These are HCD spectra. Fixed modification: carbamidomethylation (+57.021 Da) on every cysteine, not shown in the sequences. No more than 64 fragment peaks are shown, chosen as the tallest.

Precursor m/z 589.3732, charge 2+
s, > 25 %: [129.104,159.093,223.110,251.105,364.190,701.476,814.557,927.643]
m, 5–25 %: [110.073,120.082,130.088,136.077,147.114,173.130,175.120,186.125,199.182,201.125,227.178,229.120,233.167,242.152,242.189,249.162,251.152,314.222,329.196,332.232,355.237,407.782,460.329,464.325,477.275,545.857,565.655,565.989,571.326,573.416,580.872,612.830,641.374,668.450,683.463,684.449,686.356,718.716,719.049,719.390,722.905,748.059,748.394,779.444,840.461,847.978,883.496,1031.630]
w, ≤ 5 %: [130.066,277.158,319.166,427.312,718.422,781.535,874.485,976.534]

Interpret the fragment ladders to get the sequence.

The uncharged mass of the precursor at m/z 589.3732 (2+) is 1176.732 Da.

Take water plus a proton (19.018) as the start and read the y series from the C-terminus:
y1 147.114: +128.096 = K
y3 332.232: +185.118 = a gap (could be G + K, in either order)
y4 460.329: +128.097 = K
y5 573.416: +113.087 = L/I
y6 701.476: +128.060 = Q
y7 814.557: +113.081 = L/I
y8 927.643: +113.086 = L/I
What remains between the final y ion and the whole peptide (MH+)? 250.10 = a gap (could be S + Y, in either order)

The b series goes from the N-terminus, and its starting value is a proton (1.007):
b2 251.105: +250.098 = a gap (could be S + Y, in either order)
b3 364.190: +113.085 = L/I
b4 477.275: +113.085 = L/I
b6 718.422: +241.147 = a gap (could be L/I + Q, in either order)
b 1031.630: +313.208 = a stretch of undetermined residues
How far from the last b ion to MH+ minus water? 128.10 = K

These singly charged ions give only part of the sequence: <250.098>LLQLK<185.118>K. L is written for L/I.

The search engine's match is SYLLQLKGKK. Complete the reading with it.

SY accounts for the 250.098 gap (calc. 250.095).
GK accounts for the 185.118 gap (calc. 185.116).
The whole peptide comes to 1176.723 Da, against 1176.732 measured.

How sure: very high
Peaks accounted for: y1-H2O = 129.104; y1-NH3 = 130.088; imm. Y = 136.077; y1 = 147.114; internal-KG = 186.125; internal-LL-CO = 199.182; a2 = 223.110; internal-LL = 227.178; internal-LQ = 242.152; internal-LK = 242.189; internal-YL-CO = 249.162; b2 = 251.105; internal-YL = 277.158; y3-H2O = 314.222; y3 = 332.232; internal-LLQ = 355.237; b3 = 364.190; y7^2 = 407.782; y4 = 460.329; y8^2 = 464.325; b4 = 477.275; y9^2 = 545.857; y5 = 573.416; y6-NH3 = 684.449; y6 = 701.476; b6 = 718.422; y7 = 814.557; y8 = 927.643; b9 = 1031.630